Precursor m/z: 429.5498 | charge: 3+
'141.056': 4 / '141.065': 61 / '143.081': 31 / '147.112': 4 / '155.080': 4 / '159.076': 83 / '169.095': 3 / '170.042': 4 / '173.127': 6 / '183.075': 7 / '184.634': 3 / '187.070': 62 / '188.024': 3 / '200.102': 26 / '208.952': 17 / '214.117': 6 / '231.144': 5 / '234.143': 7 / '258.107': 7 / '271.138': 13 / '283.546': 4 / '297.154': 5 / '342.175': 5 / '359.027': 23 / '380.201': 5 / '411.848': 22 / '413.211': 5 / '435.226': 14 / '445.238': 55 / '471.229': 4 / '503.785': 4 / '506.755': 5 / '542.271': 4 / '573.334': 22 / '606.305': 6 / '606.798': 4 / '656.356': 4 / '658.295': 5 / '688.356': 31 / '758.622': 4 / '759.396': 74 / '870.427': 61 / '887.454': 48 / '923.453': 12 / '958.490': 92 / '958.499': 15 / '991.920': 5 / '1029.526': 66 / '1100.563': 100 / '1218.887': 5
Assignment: GEAAAQADKPNSK - 0.99
PTMs: none
Elemental formula: C52H87N17O21
Calculated mass: 1285.6262 Da
Precursor mass error: +1.0 ppm
Explained intensity: 71%
Bond coverage: 10 of 12
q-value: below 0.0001
Protein: Inhibitor of growth protein 1 (ING1, Q9UK53)
Residues: 279-291
Species: Homo sapiens
Order not shown by the fragments: G1-E2, P10-N11
Peak identities: [(1100.563, "y11"), (159.076, "a2"), (759.396, "y7"), (1029.526, "y10"), (187.070, "b2"), (870.427, "y8-NH3"), (445.238, "y4"), (887.454, "y8"), (143.081, "internal AA"), (688.356, "y6"), (200.102, "internal AQ"), (573.334, "y5"), (958.499, "y9"), (435.226, "y8-H2O 2+"), (271.138, "internal AAQ"), (258.107, "b3"), (234.143, "y2"), (214.117, "y4-H2O 2+"), (606.305, "y12-H2O 2+"), (380.201, "y7 2+"), (506.755, "y10-NH3 2+"), (342.175, "internal AAAQ"), (147.112, "y1"), (606.798, "y12-NH3 2+"), (542.271, "y11-NH3 2+")]

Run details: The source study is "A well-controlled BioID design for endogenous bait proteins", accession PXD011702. The sample was prepared from Homo sapiens. The sample: strain: HCT116; material: cells; treatment: doxorubicin and biotin; dose: doxorubicin 1 µM; biotin 50 µM; time: 24 h; medium: McCoy's 5A with dialyzed FBS; extract: streptavidin enrichment of biotinylated proteins. Enzyme: trypsin. Analysis was carried out on Q Exactive. Fragments with a clear isotope pattern were recalculated as singly charged ions.